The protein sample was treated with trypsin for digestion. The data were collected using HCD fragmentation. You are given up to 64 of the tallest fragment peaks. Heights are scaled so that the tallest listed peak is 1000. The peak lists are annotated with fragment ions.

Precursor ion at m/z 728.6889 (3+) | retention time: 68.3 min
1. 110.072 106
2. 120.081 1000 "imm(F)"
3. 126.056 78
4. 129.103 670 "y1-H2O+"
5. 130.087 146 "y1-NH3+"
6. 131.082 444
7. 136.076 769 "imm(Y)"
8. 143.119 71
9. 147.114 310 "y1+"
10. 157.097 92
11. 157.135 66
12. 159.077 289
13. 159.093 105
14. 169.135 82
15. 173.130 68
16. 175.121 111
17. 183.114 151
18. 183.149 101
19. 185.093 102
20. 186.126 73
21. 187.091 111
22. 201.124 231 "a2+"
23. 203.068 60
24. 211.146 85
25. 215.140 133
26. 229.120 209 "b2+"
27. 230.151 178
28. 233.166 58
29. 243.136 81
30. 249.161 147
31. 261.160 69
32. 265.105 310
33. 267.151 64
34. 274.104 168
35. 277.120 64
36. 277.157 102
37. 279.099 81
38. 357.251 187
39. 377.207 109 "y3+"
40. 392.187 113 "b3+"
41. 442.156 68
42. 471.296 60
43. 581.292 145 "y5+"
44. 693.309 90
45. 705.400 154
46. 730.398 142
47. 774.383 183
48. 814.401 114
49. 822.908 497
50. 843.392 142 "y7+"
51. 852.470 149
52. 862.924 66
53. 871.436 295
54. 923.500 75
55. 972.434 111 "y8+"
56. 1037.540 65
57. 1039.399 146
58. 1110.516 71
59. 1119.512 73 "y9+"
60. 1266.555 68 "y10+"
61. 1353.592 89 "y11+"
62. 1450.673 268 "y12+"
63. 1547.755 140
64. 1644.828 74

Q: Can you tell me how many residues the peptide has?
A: 18 residues.

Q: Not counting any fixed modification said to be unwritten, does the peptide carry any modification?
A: Modifications to report: none.

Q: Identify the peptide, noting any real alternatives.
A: LDYLTKPSFFEDFGFTEK
Match confidence: very high